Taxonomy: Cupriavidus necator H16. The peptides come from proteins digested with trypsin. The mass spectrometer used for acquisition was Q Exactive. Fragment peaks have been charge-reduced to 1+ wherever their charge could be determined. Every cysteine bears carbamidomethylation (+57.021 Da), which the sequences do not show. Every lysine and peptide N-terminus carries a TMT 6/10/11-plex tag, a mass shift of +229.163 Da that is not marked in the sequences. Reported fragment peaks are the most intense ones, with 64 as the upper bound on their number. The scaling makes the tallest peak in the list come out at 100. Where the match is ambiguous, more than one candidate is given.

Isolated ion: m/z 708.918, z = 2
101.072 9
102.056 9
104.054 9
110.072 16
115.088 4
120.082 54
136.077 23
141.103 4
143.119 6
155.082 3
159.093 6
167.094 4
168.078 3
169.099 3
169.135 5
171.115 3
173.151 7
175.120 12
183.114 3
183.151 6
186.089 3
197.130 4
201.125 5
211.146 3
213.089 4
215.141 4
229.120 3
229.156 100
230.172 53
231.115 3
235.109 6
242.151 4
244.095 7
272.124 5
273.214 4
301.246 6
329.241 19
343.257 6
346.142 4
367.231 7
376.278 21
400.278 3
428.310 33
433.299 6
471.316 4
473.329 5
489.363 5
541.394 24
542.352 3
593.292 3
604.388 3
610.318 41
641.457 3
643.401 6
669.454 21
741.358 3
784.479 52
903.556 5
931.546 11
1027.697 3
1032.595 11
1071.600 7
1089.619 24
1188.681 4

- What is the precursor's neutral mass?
  1415.821 Da = 2 × (m/z − 1.00728).

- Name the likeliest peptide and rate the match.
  {"VVLQDFTGVPL": 0.99}

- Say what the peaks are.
  - y2, 229.156
- immonium F, 120.082
- tag ion, 230.172
- b5, 784.479
- b2, 428.310
- b8, 1089.619
- b3, 541.394
- b4, 669.454
- b1, 329.241
- b7, 1032.595
- b6, 931.546
- immonium Q, 101.072
- int. QD, 244.095
- b8-H2O, 1071.600
- a1, 301.246
- int. VP-CO, 169.135
- a6, 903.556
- b9, 1188.681
- int. VP, 197.130
- int. LQ, 242.151
- a4, 641.457
- y2-H2O, 211.146

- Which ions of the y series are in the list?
  y2.